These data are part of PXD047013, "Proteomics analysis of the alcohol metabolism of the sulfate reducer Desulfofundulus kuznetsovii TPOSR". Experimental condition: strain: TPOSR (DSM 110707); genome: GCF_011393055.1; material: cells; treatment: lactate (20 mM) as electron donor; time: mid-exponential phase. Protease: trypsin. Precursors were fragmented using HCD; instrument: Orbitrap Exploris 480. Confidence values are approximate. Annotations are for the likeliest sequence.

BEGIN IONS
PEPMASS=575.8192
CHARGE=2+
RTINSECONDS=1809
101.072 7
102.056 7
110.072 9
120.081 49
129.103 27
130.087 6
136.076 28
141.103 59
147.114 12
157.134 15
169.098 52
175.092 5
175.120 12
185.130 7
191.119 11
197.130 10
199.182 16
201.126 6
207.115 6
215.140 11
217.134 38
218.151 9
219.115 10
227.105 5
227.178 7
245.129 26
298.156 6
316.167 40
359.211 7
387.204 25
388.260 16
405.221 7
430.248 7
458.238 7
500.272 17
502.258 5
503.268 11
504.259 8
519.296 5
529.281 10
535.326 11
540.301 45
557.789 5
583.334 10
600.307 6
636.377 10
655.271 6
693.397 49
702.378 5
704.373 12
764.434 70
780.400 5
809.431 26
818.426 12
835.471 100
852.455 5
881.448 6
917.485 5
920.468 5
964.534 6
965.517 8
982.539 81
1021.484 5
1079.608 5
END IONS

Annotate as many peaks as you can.
147.11 y1 +K
218.15 y2 +A
388.26 y4 +GL
535.33 y5 +F
636.38 y6 +T
693.40 y7 +G
764.43 y8 +A
835.47 y9 +A
982.54 y10 +F
540.30 y11²⁺ +P
169.10 b2 +AP
316.17 b3 +F
387.20 b4 +A
458.24 b5 +A
129.10 y1-H2O
130.09 y1-NH3
201.13 y2-NH3
964.53 y10-H2O
965.52 y10-NH3
298.16 b3-H2O
141.10 a2
359.21 a4
430.25 a5
157.13 int(LA-CO)
185.13 int(LA)
191.12 int(FA-CO)
217.13 int(PF-CO)
219.12 int(FA)
245.13 int(PF)
120.08 imm F

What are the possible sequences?
APFAAGTFGLAK
Estimated confidence: firm, 99%

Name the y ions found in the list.
y1, y2, y4, y5, y6, y7, y8, y9, y10 and y11.

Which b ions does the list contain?
b2, b3, b4 and b5.